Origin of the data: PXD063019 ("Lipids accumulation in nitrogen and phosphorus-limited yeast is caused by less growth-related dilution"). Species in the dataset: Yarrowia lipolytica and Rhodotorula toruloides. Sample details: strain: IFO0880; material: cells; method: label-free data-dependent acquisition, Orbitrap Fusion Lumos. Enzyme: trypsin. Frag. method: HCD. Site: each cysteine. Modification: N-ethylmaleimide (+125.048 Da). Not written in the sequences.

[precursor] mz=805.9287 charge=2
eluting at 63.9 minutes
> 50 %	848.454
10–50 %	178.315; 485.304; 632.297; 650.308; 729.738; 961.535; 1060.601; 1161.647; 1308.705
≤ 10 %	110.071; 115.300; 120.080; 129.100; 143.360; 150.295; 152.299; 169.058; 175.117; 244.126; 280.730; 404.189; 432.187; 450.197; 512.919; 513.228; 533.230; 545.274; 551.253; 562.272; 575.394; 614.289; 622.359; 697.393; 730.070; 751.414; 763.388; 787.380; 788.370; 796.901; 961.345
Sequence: GASSFTVIPEHPQLK 99%
Modified residues: none | Theoretical neutral mass: 1609.8464 Da | Neutral mass: 1609.843 Da | Termini: one end was not made by the enzyme
Fragment ions: 848.454 is y_7, 961.535 is y_8, 1161.647 is y_10, 1060.601 is y_9, 485.304 is y_4, 632.297 is b_7-H2O, 1308.705 is y_11, 650.308 is b_7, 622.359 is y_5, 763.388 is b_8, 751.414 is y_6, 533.230 is b_6-H2O, 432.187 is b_5-H2O, 450.197 is b_5, 120.080 is imm(F), 129.100 is y_1-H2O, 110.071 is imm(H)